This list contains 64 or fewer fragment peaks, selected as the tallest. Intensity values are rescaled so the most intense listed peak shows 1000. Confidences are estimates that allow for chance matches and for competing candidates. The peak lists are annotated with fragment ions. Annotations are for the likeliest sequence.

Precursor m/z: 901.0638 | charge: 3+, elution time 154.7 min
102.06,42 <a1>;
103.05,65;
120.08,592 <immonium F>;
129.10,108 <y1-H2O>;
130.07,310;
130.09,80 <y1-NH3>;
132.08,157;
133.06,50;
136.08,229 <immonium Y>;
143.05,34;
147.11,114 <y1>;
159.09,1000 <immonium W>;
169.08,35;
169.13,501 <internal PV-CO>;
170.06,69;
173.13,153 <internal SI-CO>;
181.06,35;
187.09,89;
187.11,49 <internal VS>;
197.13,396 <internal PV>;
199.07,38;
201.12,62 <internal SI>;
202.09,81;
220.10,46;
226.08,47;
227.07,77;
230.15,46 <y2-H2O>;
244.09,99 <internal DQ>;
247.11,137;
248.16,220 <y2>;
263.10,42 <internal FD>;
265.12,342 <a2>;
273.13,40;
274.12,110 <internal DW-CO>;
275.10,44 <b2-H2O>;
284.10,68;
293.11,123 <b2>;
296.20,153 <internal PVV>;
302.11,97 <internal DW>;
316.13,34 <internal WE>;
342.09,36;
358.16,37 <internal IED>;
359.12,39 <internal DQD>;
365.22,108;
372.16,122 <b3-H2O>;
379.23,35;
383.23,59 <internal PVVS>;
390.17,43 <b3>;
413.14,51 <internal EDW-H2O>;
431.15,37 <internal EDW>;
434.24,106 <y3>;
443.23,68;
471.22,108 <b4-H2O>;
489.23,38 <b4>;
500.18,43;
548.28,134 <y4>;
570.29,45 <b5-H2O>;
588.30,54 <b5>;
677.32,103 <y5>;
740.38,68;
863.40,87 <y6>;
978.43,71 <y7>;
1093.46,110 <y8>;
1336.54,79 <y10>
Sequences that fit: {"EYPVVSIEDWFDQDDWENWTK": "near certain"}
Mods: none
Molecular formula: C125H165N27O41
Matched intensity: 77%
Bond coverage: 13 of 20
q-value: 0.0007
Order not fixed by the main ion series: E1-Y2, S6-F11, D12-Q13

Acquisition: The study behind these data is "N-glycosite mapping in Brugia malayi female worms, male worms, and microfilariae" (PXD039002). The specimen is from Brugia malayi. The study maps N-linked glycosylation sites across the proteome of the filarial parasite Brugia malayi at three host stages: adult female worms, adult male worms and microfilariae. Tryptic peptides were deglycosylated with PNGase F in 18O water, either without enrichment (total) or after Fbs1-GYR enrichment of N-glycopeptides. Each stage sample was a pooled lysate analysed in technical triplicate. Conditions of this sample: material: microfilariae; time: microfilariae; treatment: PNGase F deglycosylation in 18O water; extract: total tryptic peptides (no enrichment). Digestion protease: trypsin. These are HCD spectra acquired on Q Exactive.